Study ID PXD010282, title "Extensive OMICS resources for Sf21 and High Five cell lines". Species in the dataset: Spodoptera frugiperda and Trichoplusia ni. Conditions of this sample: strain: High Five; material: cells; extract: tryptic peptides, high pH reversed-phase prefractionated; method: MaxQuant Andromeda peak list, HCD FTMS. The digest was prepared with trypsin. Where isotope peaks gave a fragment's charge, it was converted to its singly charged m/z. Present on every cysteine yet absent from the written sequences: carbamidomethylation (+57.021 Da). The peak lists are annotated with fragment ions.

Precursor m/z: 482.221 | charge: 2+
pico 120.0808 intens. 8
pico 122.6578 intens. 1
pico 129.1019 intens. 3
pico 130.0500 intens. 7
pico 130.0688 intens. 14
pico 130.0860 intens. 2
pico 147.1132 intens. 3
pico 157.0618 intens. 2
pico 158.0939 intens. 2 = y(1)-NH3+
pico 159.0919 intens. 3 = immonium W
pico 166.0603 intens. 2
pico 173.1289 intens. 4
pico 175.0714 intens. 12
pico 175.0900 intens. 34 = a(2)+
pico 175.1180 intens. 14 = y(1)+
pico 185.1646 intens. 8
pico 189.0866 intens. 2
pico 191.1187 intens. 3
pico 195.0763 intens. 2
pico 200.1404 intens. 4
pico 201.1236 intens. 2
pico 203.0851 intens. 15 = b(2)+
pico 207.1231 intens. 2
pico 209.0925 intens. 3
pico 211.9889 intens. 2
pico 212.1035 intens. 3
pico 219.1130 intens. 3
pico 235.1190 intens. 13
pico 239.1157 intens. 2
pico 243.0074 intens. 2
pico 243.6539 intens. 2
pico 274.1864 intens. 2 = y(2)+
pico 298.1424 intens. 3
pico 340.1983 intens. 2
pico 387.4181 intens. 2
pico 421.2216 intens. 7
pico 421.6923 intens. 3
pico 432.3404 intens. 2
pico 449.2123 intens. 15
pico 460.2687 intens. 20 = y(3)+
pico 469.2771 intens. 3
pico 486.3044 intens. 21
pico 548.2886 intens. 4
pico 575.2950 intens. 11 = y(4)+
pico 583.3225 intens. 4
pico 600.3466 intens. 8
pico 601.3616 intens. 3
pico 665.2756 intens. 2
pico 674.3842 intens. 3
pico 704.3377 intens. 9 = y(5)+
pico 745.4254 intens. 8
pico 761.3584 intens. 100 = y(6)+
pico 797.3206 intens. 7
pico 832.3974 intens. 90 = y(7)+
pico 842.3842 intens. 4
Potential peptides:
1) MAGEDWVR - very high, 99%
Chemical formula: C41H62N12O13S; Calculated mass: 962.4280 Da; Matched intensity: 58%; Backbone bonds with an ion: 7 of 7; Precursor neutral mass: 962.427 Da